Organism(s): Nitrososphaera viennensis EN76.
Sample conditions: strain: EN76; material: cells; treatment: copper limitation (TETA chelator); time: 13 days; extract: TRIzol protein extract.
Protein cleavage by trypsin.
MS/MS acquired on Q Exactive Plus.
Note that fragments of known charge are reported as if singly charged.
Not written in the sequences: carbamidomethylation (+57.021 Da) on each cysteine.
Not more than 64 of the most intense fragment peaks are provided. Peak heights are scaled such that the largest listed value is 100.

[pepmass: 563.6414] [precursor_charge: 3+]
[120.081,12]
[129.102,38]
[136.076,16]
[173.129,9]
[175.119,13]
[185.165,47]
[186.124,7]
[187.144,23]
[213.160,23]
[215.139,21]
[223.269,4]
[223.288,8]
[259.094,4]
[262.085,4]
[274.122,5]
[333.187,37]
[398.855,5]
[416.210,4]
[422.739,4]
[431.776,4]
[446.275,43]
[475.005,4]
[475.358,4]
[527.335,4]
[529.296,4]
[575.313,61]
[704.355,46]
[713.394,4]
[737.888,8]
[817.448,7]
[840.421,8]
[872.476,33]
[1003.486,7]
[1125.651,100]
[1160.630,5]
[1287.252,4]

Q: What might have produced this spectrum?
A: ITGKELTELEELSAR
Certainty: 0.99
Not ruled out: -

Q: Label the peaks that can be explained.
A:
575.313: y5
704.355: y6
446.275: y4
333.187: y3
872.476: b8
187.144: a2
215.139: b2
175.119: y1
737.888: y13++
817.448: y7
186.124: GK internal
259.094: EE internal
529.296: b5

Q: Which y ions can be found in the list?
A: y1, y3, y4, y5, y6, y7 and y13.